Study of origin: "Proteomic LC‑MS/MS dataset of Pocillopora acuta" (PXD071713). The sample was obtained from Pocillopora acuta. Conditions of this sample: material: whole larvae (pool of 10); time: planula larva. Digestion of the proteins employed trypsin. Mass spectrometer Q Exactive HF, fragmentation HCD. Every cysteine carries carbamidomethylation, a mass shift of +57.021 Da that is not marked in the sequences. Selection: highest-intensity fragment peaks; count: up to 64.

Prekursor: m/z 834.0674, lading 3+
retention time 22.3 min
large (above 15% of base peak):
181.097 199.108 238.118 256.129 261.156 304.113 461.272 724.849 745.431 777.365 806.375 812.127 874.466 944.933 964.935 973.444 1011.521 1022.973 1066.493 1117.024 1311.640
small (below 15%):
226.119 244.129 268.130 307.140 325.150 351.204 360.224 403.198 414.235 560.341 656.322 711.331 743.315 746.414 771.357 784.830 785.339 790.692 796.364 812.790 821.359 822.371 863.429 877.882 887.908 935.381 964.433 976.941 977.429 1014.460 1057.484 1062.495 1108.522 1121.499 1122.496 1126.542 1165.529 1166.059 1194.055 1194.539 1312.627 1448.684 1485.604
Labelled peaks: 261.156 is y2 | 360.224 is y3 | 461.272 is y4 | 560.341 is y5 | 745.431 is y7 | 874.466 is y8 | 1011.521 is y9 | 1126.542 is y10 | 1311.640 is y12 | 656.322 is y12^2 | 1448.684 is y13 | 724.849 is y13^2 | 806.375 is y14^2 | 887.908 is y15^2 | 944.933 is y16^2 | 973.444 is y17^2 | 1022.973 is y18^2 | 1066.493 is y19^2 | 1117.024 is y20^2 | 1165.529 is y21^2 | 777.365 is y21^3 | 1194.055 is y22^2 | 244.129 is y2-NH3 | 1108.522 is y10-H2O | 964.433 is y17-H2O^2 | 964.935 is y17-NH3^2 | 1014.460 is y18-NH3^2 | 1057.484 is y19-H2O^2 | 351.204 is b4-H2O | 181.097 is internal-PT-H2O | 199.108 is internal-PT | 238.118 is internal-GPT-H2O | 256.129 is internal-GPT | 414.235 is internal-VTVN
Leading candidate: LGPTSVGNYYHGQDHEGQVTVNK 0.99
Matched intensity: 71%
Bonds covered: 19 of 22
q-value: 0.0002
Source protein: Uncharacterized protein (pdam_00019317, A0A3M6V379)
Precursor neutral mass: 2499.180 Da